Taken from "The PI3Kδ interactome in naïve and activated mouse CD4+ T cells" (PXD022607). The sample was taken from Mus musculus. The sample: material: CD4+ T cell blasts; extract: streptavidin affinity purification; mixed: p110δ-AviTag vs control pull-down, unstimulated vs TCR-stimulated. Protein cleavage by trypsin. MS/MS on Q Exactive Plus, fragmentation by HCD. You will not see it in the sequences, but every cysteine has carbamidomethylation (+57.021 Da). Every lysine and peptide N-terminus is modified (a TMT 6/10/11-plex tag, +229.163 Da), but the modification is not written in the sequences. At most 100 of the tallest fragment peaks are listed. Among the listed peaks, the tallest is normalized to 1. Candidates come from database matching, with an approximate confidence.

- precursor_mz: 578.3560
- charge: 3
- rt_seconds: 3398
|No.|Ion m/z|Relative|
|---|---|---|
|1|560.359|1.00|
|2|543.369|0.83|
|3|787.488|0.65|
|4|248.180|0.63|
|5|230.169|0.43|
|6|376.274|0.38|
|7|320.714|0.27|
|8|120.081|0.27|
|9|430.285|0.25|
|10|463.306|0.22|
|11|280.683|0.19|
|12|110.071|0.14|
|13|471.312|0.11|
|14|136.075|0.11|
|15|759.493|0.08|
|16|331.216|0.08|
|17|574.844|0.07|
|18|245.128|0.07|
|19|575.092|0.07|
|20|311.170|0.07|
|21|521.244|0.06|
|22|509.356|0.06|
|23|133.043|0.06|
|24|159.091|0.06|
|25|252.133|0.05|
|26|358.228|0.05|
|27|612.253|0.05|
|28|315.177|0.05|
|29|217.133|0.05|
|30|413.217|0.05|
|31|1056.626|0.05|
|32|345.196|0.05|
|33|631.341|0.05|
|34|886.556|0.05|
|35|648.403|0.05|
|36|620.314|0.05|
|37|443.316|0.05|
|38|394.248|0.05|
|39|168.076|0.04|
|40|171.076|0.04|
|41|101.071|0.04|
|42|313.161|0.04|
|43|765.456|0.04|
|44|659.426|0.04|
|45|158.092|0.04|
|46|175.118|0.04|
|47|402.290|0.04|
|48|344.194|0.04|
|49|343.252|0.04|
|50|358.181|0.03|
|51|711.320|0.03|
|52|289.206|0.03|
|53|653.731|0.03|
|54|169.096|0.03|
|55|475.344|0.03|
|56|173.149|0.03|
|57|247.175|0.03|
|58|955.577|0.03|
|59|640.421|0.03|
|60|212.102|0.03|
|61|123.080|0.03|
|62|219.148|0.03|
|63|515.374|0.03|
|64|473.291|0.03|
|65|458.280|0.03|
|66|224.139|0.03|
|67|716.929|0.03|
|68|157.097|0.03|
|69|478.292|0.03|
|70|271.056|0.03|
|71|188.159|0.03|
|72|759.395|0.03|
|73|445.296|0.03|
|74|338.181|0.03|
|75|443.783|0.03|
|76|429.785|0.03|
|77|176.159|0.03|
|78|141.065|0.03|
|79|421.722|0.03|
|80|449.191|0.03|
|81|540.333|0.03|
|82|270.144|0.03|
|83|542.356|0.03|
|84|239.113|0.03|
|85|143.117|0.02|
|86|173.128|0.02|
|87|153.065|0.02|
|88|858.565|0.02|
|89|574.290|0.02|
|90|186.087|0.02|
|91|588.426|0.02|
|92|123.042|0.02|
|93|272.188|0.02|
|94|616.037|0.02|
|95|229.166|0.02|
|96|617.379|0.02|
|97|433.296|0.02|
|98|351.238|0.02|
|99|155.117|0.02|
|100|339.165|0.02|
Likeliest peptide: TVLPFVSTVPSK, 99%
Chemical formula: C76[13C]8H139N15[15N]2O21; Theoretical neutral mass: 1732.0541 Da; Mass error: -4.5 ppm; Share of listed intensity explained: 57%; Source protein: Integrin beta-7 (Itgb7, P26011); Position in protein: 200-211; Taxon: Mus musculus; Neutral mass: 1732.046 Da; Order not shown by the fragments: S7-T8
Peak identities: 376.274 (y1), 463.306 (y2), 560.359 (y3), 280.683 (y3^2), 659.426 (y4), 331.216 (b1), 430.285 (b2), 543.369 (b3), 640.421 (b4), 787.488 (b5), 886.556 (b6), 445.296 (y2-18), 955.577 (b7-18), 1056.626 (b8-18), 402.290 (a2), 515.374 (a3), 759.493 (a5), 858.565 (a6), 217.133 (internal-PF-28), 245.128 (internal-PF), 344.194 (internal-PFV), 631.341 (internal-PFVSTV), 120.081 (imm. F), 230.169 (tag ion)